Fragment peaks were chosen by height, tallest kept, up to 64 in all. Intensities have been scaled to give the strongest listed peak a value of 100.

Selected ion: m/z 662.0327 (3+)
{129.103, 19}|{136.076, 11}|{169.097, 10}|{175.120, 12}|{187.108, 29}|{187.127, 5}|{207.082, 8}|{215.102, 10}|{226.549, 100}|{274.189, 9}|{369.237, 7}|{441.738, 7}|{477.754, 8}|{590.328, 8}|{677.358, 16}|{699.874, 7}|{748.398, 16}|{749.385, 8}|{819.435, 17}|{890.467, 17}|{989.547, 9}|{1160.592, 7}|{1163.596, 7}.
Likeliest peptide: DVTSIKHTIVAAASSSGLAR
Estimated confidence: 0.90
Formula: C84H146N26O29; Monoisotopic mass: 1983.0749 Da; Bonds covered: 9 of 19; Observed mass: 1983.076 Da
Matched peaks:
* 175.120 = y_1
* 187.108 = a_2
* 215.102 = b_2
* 441.738 = b_8 2+
* 590.328 = y_6
* 677.358 = y_7
* 748.398 = y_8
* 819.435 = y_9
* 890.467 = y_10
* 989.547 = y_11

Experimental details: Species of origin: Fomitopsis pinicola. Digest: trypsin. The mass spectrometer was Orbitrap Exploris 480.